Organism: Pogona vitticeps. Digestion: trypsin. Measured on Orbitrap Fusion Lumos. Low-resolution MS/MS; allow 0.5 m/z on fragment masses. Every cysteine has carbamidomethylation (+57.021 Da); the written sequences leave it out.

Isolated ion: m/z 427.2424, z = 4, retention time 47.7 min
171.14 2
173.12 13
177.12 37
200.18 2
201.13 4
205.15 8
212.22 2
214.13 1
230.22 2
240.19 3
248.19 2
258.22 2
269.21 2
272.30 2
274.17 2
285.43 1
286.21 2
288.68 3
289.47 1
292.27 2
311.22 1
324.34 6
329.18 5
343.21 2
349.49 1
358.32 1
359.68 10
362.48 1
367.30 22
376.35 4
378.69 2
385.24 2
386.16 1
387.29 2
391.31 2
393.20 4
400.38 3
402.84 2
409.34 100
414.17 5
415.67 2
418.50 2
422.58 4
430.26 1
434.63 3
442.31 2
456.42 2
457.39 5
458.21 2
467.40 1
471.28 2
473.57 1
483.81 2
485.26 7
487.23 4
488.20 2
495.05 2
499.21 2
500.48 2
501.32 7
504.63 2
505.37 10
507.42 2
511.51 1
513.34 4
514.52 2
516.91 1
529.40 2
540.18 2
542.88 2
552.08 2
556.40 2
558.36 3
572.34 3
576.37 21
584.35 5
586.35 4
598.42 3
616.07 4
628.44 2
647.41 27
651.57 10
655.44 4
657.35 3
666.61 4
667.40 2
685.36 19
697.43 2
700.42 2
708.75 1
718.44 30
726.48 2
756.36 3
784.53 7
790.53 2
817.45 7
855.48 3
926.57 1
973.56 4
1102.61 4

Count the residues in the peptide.
A total of 17 residues.

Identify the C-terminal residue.
K = lysine.

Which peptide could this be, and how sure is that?
GFSIAKEGVVAAAEKTK
How sure: 0.99
Also possible: n/a

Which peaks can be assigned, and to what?
409.34 is y8++; 177.12 is a2; 718.44 is y7; 647.41 is y6; 367.30 is b7++; 576.37 is y5; 651.57 is y13++; 505.37 is y4; 359.68 is y7++; 205.15 is b2; 817.45 is y8; 616.07 is y12++; 1102.61 is y11; 376.35 is y3; 973.56 is y10; 586.35 is b6-H2O; 558.36 is y5-H2O; 292.27 is b3; 700.42 is y7-H2O; 248.19 is y2